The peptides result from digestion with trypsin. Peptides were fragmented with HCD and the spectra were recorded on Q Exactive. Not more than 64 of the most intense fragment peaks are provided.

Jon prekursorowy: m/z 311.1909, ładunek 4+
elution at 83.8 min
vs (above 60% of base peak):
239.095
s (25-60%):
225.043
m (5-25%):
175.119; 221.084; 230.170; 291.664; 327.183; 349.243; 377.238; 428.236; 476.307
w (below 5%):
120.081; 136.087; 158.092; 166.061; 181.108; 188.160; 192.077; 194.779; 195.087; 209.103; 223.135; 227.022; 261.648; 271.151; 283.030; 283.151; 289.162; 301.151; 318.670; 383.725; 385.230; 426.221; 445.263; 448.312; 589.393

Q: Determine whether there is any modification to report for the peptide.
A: Yes (a TMT 6/10/11-plex tag on the N-terminus).

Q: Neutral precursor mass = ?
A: 1240.734 Da; that is (m/z − 1.00728) times 4.

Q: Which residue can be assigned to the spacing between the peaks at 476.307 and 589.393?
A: The gap comes to 113.086. The residue that fits is leucine or isoleucine (L/I), residue mass 113.084.

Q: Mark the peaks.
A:
mz,ion
175.119,y1+
445.263,y4+
223.135,y4++
291.664,y5++
194.779,y5+++
327.183,y6++
383.725,y7++
377.238,b1+
476.307,b2+
589.393,b3+
158.092,y1-NH3+
428.236,y4-NH3+
283.151,y5-NH3++
318.670,y6-NH3++
349.243,a1+
448.312,a2+
271.151,internal-GGR
120.081,Imm-F
230.170,intact tag

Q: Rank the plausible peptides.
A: (+229.16)-FVLAHGGRR
Probability correct: 0.99
Lower-ranked matches: none in contention

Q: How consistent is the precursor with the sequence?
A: Theoretical m/z 311.1912; mass error -0.9 ppm.

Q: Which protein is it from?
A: Bifunctional 3'-phosphoadenosine 5'-phosphosulfate synthase 2 (PAPSS2, O95340), residues 316 to 324.